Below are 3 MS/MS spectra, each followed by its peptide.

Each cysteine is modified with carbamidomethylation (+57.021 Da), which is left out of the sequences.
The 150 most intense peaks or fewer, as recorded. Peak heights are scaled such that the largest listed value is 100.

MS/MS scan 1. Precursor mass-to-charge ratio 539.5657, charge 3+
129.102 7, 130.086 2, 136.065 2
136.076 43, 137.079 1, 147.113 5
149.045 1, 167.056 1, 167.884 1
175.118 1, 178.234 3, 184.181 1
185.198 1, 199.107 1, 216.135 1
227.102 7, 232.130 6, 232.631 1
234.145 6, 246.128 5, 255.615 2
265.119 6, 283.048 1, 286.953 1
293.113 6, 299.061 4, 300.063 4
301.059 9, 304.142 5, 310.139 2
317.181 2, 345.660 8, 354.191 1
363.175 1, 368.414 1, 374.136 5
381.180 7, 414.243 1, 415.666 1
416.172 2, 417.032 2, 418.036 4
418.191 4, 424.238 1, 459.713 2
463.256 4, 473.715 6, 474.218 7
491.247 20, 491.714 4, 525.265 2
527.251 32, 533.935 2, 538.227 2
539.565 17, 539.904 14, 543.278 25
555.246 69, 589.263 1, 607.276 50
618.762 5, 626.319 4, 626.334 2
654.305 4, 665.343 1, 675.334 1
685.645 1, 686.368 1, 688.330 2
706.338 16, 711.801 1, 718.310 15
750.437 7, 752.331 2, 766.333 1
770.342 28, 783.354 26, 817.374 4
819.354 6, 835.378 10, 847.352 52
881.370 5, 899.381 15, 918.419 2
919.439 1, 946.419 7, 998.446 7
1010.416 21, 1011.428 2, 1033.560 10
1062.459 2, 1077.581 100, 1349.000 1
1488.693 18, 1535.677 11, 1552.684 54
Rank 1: RM[Oxidation]NHYEYPEM[Oxidation]SK (99%)
Error: -0.4 ppm
Bonds covered: 10 of 11
Order taken from the database: R1-M2
Peak labels: y1 at 147.113, y2 at 234.145, y3 at 381.180, y4++ at 255.615, y5 at 607.276, y6 at 770.342, y7 at 899.381, b2 at 304.142, b3 at 418.191, b4 at 555.246, b5 at 718.310, b6 at 847.352, b7 at 1010.416, b9++ at 618.762, y1-H2O at 129.102, y1-NH3 at 130.086, y2-H2O at 216.135, y3-CH4SO at 317.181, y5-CH4SO at 543.278, y5-H2O at 589.263, y6-CH4SO at 706.338, y6-H2O at 752.331, y7-H2O at 881.370, y8-CH4SO at 998.446, b3-CH4SO at 354.191, b4-CH4SO at 491.247, b6-CH4SO at 783.354, b6-NH3++ at 415.666, b7-CH4SO at 946.419, a4 at 527.251, a6 at 819.354, parent+++ at 539.565, int(PE-CO) at 199.107, int(PE) at 227.102, int(YE-CO) at 265.119, int(YE) at 293.113, int(PEM[Oxidation]) at 374.136, imm. Y at 136.076, imm. Y iso1 at 137.079, parent+++ iso1 at 539.904

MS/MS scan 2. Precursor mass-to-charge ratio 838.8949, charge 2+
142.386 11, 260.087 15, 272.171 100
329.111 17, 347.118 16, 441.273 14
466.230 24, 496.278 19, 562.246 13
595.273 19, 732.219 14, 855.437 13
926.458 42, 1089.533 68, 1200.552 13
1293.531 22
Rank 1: SGDSLQYAFIEFGDK (99%)
Error: +1.4 ppm
Bonds covered: 7 of 14
Order taken from the database: S1-D3, L5-Q6, F9-I10, F12-K15
Peak labels: y4 at 466.230, y5 at 595.273, y7 at 855.437, y8 at 926.458, y9 at 1089.533, b3 at 260.087, b4 at 347.118, y10-NH3 at 1200.552, b4-H2O at 329.111

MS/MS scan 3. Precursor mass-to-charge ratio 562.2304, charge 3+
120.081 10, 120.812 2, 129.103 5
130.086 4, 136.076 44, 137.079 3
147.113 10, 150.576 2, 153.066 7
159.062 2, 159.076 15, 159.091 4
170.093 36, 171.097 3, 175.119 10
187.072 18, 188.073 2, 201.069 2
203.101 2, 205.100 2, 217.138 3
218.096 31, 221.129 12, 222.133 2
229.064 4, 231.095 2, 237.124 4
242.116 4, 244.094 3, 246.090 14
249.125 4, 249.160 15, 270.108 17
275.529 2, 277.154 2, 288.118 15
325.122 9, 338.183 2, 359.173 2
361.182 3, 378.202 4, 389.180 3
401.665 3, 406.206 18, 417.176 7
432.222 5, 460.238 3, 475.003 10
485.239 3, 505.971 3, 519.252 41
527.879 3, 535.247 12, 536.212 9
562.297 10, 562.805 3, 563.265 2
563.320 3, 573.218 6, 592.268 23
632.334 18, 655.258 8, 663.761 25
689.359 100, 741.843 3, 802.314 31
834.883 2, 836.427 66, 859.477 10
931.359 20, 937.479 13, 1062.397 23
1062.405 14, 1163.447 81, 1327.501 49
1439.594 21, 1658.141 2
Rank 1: NMLYTMEHECNDK (99%)
Error: +0.2 ppm
Bonds covered: 9 of 12
Order taken from the database: N1-M2, H8-E9, N11-D12
Peak labels: y1 at 147.113, y4 at 536.212, y6 at 802.314, y6++ at 401.665, y7 at 931.359, y8 at 1062.397, y9 at 1163.447, y10++ at 663.761, y11 at 1439.594, b2 at 246.090, b3 at 359.173, b10++ at 655.258, y1-H2O at 129.103, y1-NH3 at 130.086, y9-H2O++ at 573.218, b2-NH3 at 229.064, a2 at 218.096, int(LYT) at 378.202, imm. Y at 136.076, imm. Y iso1 at 137.079

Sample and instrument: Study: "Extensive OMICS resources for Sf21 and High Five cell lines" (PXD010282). The study's record names Spodoptera frugiperda and Trichoplusia ni. Digested with trypsin. Fragment peaks have been charge-reduced to 1+ wherever their charge could be determined.